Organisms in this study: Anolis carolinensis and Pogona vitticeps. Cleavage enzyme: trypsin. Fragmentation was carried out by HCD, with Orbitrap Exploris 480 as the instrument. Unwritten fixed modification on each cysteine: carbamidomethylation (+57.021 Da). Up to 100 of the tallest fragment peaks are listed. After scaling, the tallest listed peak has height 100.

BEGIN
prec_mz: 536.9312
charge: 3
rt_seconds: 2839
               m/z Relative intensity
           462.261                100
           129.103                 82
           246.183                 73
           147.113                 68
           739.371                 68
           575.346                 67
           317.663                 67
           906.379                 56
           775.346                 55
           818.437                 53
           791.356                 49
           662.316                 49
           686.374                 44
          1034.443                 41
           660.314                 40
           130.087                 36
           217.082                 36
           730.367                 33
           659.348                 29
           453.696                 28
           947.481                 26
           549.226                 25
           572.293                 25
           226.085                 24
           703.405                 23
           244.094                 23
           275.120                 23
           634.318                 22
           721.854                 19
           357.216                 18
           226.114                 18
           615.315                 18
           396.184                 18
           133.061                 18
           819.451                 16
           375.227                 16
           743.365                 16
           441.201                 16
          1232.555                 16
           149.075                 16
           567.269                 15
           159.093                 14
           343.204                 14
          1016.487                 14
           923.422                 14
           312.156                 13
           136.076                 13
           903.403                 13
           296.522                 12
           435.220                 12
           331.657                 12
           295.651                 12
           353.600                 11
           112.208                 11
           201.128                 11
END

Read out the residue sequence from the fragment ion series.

The uncharged mass of the precursor at m/z 536.9312 (3+) is 1607.772 Da.

y fragments, read from the C-terminus, starting with one water and one proton (19.018):
y1 147.113: +128.095 = K
y2 246.183: +99.070 = V
y3 375.227: +129.044 = E
y4 462.261: +87.034 = S
y5 575.346: +113.085 = L/I
y6 703.405: +128.059 = Q
y7 818.437: +115.032 = D
y8 947.481: +129.044 = E
Taking the last y ion from MH+ leaves 661.30 = a gap that this step does not resolve

b ladder, starting at 1.007 for a proton, read from the N-terminus:
b? 549.226: +548.219 = a gap that this step does not resolve
b? 662.316: +113.090 = L/I
b? 791.356: +129.040 = E
b? 906.379: +115.023 = D
b? 1034.443: +128.064 = Q

Together the steps give <gap 548.219>LEDQLSEVK, with each open stretch written as its mass. I and L are not distinguished.

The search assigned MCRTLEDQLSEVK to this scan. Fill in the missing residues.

The gap of 548.219 is MC[+57.0215]RT, calculated 548.220.
Whole peptide: calculated 1607.765 Da, measured 1607.772.

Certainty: confident
Peaks accounted for: 462.261 -> y4 | 129.103 -> y1-H2O | 246.183 -> y2 | 147.113 -> y1 | 739.371 -> y12++ | 575.346 -> y5 | 906.379 -> b7 | 818.437 -> y7 | 791.356 -> b6 | 662.316 -> b5 | 686.374 -> y6-NH3 | 1034.443 -> b8 | 130.087 -> y1-NH3 | 217.082 -> SE internal | 730.367 -> y12-H2O++ | 659.348 -> y11++ | 453.696 -> b7++ | 947.481 -> y8 | 549.226 -> b4 | 572.293 -> y10-H2O++ | 703.405 -> y6 | 244.094 -> DQ internal | 275.120 -> b4++ | 634.318 -> a5 | 357.216 -> y3-H2O | 396.184 -> b6++ | 375.227 -> y3 | 343.204 -> y6-H2O++ | 331.657 -> b5++